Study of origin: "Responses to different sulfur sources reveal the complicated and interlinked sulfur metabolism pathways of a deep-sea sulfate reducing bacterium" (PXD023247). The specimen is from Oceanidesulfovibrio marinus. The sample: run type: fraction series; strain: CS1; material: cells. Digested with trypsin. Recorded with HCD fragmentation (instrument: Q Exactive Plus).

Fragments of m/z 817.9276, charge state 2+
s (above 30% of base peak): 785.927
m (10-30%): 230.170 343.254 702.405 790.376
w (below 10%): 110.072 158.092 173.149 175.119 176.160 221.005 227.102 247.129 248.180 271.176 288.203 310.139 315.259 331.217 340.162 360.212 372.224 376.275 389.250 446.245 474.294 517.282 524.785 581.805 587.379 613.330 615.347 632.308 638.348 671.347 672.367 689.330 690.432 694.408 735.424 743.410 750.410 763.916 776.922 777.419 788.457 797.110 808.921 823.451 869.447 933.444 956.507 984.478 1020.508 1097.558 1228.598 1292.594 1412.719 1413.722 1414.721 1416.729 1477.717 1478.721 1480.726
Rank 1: [+229.1629]-IMLDNM[+15.9949]GPETIR
Posterior probability: 99%
Modified residues: a TMT 6/10/11-plex tag on the N-terminus and oxidation on M6 | Elemental formula: C66[13C]4H120N17[15N]O22S2 | Calculated monoisotopic mass: 1633.8371 Da | Error: +2.2 ppm | Intensity explained: 69% | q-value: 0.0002 | Organism: Oceanidesulfovibrio marinus | Neutral mass: 1633.841 Da
Explained peaks: 175.12 -> y1; 288.20 -> y2; 389.25 -> y3; 615.35 -> y5; 672.37 -> y6; 933.44 -> y8; 1292.59 -> y11; 343.25 -> b1; 474.29 -> b2; 587.38 -> b3; 702.41 -> b4; 1020.51 -> b7; 158.09 -> y1-NH3; 271.18 -> y2-NH3; 372.22 -> y3-NH3; 869.45 -> y8-CH4SO; 984.48 -> y9-CH4SO; 1097.56 -> y10-CH4SO; 956.51 -> b7-CH4SO; 1228.60 -> b9-H2O; 315.26 -> a1; 785.93 -> p-CH4SO^2; 808.92 -> p-H2O^2; 230.17 -> cleaved tag